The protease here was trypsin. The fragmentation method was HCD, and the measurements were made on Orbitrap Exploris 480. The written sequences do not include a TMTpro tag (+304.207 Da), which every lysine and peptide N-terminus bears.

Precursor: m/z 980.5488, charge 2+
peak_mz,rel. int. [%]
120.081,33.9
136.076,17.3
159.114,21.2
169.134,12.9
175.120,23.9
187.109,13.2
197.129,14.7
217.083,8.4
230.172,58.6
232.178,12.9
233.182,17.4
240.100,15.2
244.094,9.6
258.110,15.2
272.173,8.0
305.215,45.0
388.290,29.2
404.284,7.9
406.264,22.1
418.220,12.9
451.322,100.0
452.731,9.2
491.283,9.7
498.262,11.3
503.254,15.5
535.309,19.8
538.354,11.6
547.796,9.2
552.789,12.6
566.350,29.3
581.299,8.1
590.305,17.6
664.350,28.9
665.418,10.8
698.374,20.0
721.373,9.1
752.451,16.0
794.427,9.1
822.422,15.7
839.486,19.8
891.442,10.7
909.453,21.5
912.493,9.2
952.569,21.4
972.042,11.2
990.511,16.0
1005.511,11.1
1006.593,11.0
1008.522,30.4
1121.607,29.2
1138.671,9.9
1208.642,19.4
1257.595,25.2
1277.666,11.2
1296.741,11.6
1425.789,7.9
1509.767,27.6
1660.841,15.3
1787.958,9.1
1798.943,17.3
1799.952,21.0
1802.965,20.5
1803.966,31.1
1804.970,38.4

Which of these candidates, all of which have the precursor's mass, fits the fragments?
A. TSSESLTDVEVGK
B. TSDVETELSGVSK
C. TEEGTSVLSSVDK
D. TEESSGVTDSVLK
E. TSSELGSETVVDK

C, namely TEEGTSVLSSVDK. b and y ions that find a matching peak: 3 for A, 4 for B, 19 for C, 7 for D and 5 for E.

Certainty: confident, 99%
Fragment ions: y1 (451.322) | y2 (566.350) | y3 (665.418) | y4 (752.451) | y5 (839.486) | y6 (952.569) | y8 (1138.671) | y10 (1296.741) | y11 (1425.789) | b1 (406.264) | b2 (535.309) | b3 (664.350) | b4 (721.373) | b5 (822.422) | b6 (909.453) | b7 (1008.522) | b8 (1121.607) | b9 (1208.642) | b12 (1509.767) | b6-H2O (891.442) | b7-H2O (990.511) | b10-H2O (1277.666) | a5 (794.427) | SV-CO internal (159.114) | SV internal (187.109) | whole tag (305.215)